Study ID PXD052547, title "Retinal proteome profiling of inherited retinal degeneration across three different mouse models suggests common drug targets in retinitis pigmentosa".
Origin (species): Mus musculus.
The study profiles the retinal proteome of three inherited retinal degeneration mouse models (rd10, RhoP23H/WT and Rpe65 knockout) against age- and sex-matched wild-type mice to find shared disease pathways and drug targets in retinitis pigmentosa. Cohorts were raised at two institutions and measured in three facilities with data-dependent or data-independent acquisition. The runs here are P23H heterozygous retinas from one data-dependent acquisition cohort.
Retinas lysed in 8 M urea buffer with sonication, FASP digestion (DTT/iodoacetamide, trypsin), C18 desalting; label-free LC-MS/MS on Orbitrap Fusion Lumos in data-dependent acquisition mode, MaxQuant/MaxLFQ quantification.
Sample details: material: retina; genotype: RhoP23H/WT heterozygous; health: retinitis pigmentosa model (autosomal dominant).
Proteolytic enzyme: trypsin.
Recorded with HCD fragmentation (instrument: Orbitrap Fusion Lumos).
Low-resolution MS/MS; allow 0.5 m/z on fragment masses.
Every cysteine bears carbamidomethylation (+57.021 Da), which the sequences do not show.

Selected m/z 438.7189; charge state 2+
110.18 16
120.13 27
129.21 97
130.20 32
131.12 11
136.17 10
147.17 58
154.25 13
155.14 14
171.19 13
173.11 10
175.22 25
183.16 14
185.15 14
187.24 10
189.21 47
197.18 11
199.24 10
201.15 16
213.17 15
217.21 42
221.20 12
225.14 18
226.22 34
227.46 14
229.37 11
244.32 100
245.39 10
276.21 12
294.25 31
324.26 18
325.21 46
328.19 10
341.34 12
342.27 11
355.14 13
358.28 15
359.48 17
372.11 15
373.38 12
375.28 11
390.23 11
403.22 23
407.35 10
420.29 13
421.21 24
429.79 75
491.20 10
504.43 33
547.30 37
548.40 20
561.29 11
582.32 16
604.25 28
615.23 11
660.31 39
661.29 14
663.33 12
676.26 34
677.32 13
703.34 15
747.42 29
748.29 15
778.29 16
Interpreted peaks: 175.22 is y1 +R | 276.21 is y2 +T | 390.23 is y3 +N | 504.43 is y5 +GG | 660.31 is y6 +R | 747.42 is y7 +S | 217.21 is b2 +ES | 373.38 is b3 +R | 244.32 is b5(2+) +GG | 199.24 is b2-H2O | 355.14 is b3-H2O | 189.21 is a2 | 429.79 is p-H2O(2+) | 661.29 is y6 M+1 | 748.29 is y7 M+1
Leading candidate: ESRGGNTR, fairly confident, 85%
Chemical formula: C32H57N15O14
Bonds covered: 6 of 7
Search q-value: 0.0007
Order taken from the database: none